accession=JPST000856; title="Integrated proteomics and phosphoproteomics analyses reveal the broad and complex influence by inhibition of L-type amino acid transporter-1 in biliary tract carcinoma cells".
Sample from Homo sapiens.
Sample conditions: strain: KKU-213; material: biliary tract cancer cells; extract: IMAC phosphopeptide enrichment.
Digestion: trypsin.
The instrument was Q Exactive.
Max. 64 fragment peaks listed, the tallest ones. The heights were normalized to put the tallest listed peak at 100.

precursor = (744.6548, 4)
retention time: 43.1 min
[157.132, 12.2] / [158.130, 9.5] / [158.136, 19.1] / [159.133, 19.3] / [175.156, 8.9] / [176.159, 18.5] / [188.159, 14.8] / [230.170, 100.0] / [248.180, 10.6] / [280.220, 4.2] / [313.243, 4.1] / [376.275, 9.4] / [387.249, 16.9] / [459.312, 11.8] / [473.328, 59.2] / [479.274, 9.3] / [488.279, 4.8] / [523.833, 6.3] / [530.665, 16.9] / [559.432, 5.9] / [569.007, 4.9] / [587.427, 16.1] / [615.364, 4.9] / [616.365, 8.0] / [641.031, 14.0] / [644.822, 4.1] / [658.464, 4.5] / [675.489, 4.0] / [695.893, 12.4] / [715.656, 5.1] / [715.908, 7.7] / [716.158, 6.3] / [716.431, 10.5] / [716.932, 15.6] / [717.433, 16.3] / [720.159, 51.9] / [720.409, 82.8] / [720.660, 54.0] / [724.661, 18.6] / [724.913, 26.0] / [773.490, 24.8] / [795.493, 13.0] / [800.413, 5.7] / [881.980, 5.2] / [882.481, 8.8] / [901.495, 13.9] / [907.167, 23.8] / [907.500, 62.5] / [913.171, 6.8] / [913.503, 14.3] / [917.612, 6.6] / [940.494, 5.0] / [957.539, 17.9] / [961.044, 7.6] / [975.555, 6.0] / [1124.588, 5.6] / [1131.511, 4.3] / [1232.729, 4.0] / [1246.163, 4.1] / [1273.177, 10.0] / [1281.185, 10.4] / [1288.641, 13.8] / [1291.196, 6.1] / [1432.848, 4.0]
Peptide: [TMT6plex]-K[TMT6plex]ADS[Phospho]DSEDK[TMT6plex]GEESK[TMT6plex]PK[TMT6plex], moderate, 70%; or [TMT6plex]-K[TMT6plex]ADSDS[Phospho]EDK[TMT6plex]GEESK[TMT6plex]PK[TMT6plex], very low, 30%
These differ only in where the modification sits.
Species: Homo sapiens
Interpreted peaks under the best match:
230.170: intact tag
720.409: p-H3PO4++++ isotope
473.328: y2
720.660: p-H3PO4++++ 2nd isotope
720.159: p-H3PO4++++
773.490: b3
957.539: b5-H3PO4
530.665: y8+++
387.249: b3++
587.427: b1
641.031: y11+++
1288.641: b8-H3PO4
795.493: y8++
459.312: y4++
376.275: y1
479.274: b5-H3PO4++
961.044: y11++
917.612: y4
523.833: y5++
559.432: a1
940.494: b4
569.007: y9+++
658.464: b2
644.822: b8-H3PO4++
1232.729: y7